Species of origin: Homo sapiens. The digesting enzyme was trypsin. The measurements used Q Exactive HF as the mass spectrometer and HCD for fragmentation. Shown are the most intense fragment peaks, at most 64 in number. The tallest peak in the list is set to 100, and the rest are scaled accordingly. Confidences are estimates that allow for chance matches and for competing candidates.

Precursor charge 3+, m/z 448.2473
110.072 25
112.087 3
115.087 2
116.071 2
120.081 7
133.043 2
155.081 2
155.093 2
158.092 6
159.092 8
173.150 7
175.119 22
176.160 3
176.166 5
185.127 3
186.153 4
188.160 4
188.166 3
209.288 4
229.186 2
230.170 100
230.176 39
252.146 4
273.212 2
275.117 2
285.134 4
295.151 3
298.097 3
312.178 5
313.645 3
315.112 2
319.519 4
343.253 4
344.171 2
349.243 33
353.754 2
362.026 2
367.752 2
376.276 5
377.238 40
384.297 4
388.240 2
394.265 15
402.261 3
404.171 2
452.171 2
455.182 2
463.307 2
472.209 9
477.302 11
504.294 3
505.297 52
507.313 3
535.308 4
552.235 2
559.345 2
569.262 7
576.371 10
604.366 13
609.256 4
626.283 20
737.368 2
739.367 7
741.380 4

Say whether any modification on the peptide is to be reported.
Yes, report a TMT 6/10/11-plex tag on the N-terminus and carbamidomethylation on C7.

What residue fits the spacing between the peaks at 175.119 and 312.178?
The gap is 137.059, which matches histidine (H), residue mass 137.059.

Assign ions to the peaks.
imm H at 110.072, imm R-NH3 at 112.087, imm F at 120.081, imm C(cam) at 133.043, internal GP at 155.081, y1-NH3 at 158.092, y1 at 175.119, tag ion at 230.170, y4 2+ at 285.134, y2-NH3 at 295.151, internal C[+57.0215]H at 298.097, y2 at 312.178, y5 2+ at 313.645, internal GPC[+57.0215] at 315.112, a1 at 349.243, b1 at 377.238, internal GPC[+57.0215]H at 452.171, y3-NH3 at 455.182, y3 at 472.209, a2 at 477.302, b2 at 505.297, y4-NH3 at 552.235, y4 at 569.262, a3 at 576.371, b3 at 604.366, y5-NH3 at 609.256, y5 at 626.283, y6 at 739.367

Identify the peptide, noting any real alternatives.
[+229.1629]-FQVLGPC[+57.0215]HR [secure, 99%]

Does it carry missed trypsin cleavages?
The peptide contains none.

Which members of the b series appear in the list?
b1, b2 and b3.

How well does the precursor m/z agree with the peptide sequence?
The m/z should be 448.2466 in theory, so the error is +1.6 ppm.